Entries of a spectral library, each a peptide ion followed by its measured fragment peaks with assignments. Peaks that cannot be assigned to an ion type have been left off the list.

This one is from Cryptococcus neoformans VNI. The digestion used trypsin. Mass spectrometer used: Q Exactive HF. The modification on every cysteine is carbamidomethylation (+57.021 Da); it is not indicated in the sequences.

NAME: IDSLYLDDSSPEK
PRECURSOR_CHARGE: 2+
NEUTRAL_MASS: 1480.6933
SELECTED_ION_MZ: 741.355
M/Z Relative Ion
70.066 0.056 imm(P)
86.097 1.000 imm(L/I)
129.102 0.073 y1-H2O+
130.086 0.036 y1-NH3+
136.076 0.178 imm(Y)
147.113 0.131 y1+
201.123 0.375 a2+
229.118 0.721 b2+
277.154 0.076 internal-LY
298.140 0.394 b3-H2O+
316.150 0.772 b3+
346.176 0.040 internal-SLY-H2O
364.186 0.094 internal-SLY
373.208 0.353 y3+
392.181 0.055 internal-YLD
401.240 0.216 a4+
411.223 0.333 b4-H2O+
429.234 0.152 b4+
460.239 0.117 y4+
479.213 0.205 internal-DSLY
547.272 0.155 y5+
564.302 0.094 a5+
574.288 0.110 b5-H2O+
592.298 0.167 b5+
662.297 0.086 y6+
777.326 0.198 y7+
890.409 0.151 y8+
//
Probability: 99%

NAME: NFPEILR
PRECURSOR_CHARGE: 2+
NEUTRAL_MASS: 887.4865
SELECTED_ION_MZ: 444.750
M/Z Relative Ion
70.066 0.140 imm(P)
86.097 0.210 imm(L/I)
87.056 0.020 a1+
120.081 0.289 imm(F)
175.119 0.063 y1+
199.108 0.020 internal-PE-CO
227.103 0.035 internal-PE
234.123 1.000 a2+
245.092 0.016 b2-NH3+
262.118 0.131 b2+
288.203 0.028 y2+
314.194 0.300 y5++
340.186 0.017 internal-PEI
387.727 0.017 y6++
401.286 0.085 y3+
530.329 0.089 y4+
627.382 0.819 y5+
//
Probability: 99%